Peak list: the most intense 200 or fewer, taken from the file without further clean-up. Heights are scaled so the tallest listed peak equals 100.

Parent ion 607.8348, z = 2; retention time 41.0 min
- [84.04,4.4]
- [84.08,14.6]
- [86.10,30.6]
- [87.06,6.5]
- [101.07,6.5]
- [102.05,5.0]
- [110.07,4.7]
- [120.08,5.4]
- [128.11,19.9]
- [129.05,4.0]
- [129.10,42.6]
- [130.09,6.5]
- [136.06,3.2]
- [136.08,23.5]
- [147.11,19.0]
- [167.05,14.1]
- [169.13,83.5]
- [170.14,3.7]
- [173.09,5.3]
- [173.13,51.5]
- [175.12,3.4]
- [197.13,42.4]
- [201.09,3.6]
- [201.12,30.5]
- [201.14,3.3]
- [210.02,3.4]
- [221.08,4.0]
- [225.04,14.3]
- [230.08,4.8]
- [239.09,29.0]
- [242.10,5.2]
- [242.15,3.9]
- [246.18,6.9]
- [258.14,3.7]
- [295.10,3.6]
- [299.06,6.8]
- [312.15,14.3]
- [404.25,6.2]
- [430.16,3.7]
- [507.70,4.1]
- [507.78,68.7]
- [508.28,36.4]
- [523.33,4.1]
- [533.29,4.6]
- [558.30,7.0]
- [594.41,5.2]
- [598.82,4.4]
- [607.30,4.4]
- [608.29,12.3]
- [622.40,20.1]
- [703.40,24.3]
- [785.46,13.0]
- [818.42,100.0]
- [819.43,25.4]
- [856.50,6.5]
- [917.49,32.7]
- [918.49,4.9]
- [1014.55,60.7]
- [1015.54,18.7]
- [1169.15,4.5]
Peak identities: 147.11: y1 | 246.18: y2 | 404.25: y4 | 533.29: y5 | 703.40: y7 | 818.42: y8 | 917.49: y9 | 1014.55: y10 | 507.78: y10^2+ | 558.30: y11^2+ | 201.12: b2 | 129.10: y1-H2O | 130.09: y1-NH3 | 173.13: a2 | 598.82: parent-H2O^2+ | 169.13: internal PV-CO | 197.13: internal PV | 258.14: internal GTV | 312.15: internal PVD | 84.04: immonium E-H2O | 84.08: immonium K-NH3 | 86.10: immonium L/I | 102.05: immonium E | 170.14: internal PV-CO M+1 | 508.28: y10^2+ M+1 | 819.43: y8 M+1 | 918.49: y9 M+1
Candidates: {"VTPVDGLEGTVK": 0.99}
Monoisotopic mass: 1213.6554 Da | Explained intensity: 73% | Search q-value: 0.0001 | Protein match: Dihydrolipoyl dehydrogenase, mitochondrial (LPD1, P09624) | Residues whose order the peaks leave open: G6-L7, G9-T10

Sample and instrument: In terms of species, the sample is from Saccharomyces cerevisiae. IgG affinity purification of protein A-tagged NAT subunits with ribosomes; overnight trypsin digestion; nanoLC C18 50 cm column, 98 min gradient; Q Exactive Plus, positive mode, Top20 data-dependent HCD. Experimental condition: strain: BY4741; material: cells; genotype: ARD1-protein A tagged; treatment: bait Ard1p (NatA); extract: IgG affinity purification of translating ribosomes (sel-TRAP). Digestion: trypsin. Fragmentation mode: HCD.